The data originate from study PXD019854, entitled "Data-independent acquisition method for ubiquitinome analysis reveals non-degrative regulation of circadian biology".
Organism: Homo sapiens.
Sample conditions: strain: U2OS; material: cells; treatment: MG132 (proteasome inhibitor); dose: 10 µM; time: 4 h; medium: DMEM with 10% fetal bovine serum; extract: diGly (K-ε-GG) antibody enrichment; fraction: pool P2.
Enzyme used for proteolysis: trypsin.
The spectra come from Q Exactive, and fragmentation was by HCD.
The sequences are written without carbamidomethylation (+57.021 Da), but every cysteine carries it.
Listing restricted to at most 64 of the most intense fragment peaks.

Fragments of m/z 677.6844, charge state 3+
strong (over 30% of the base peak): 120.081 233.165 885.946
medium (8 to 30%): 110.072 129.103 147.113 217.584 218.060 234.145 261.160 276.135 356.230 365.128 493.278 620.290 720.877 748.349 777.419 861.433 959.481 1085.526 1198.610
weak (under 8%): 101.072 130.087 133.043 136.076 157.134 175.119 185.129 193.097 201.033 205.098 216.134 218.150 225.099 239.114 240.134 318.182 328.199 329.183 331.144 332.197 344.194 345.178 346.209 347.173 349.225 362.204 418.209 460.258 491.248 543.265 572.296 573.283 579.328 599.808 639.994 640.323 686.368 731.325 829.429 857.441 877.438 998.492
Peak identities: 147.113 [y1] | 234.145 [y2] | 362.204 [y3] | 491.248 [y4] | 620.290 [y5] | 748.349 [y6] | 861.433 [y7] | 998.492 [y8] | 1085.526 [y9] | 543.265 [y9^2+] | 1198.610 [y10] | 599.808 [y10^2+] | 720.877 [y11^2+] | 777.419 [y12^2+] | 857.441 [y13^2+] | 885.946 [y14^2+] | 959.481 [y15^2+] | 639.994 [y15^3+] | 261.160 [b2] | 318.182 [b3] | 129.103 [y1-18] | 130.087 [y1-17] | 216.134 [y2-18] | 344.194 [y3-18] | 345.178 [y3-17] | 731.325 [y6-17] | 877.438 [y14-17^2+] | 573.283 [b5-18] | 233.165 [a2] | 205.098 [int FG] | 218.060 [int GC] | 225.099 [int SH] | 331.144 [int GCL] | 356.230 [int LK[GG]] | 365.128 [int FGC] | 101.072 [imm Q] | 110.072 [imm H] | 120.081 [imm F] | 133.043 [imm C(cam)] | 640.323 [y15^3+ M+1]
Suggested sequence: LFGCLK[GG]ISHLQEEQSK (0.99)
PTMs: a diglycine remnant of ubiquitin on K6; Formula: C88H143N25O28S; Theoretical neutral mass: 2030.0255 Da; Intensity explained: 80%; Taxon: Homo sapiens; Neutral mass: 2030.031 Da; Order not shown by the fragments: none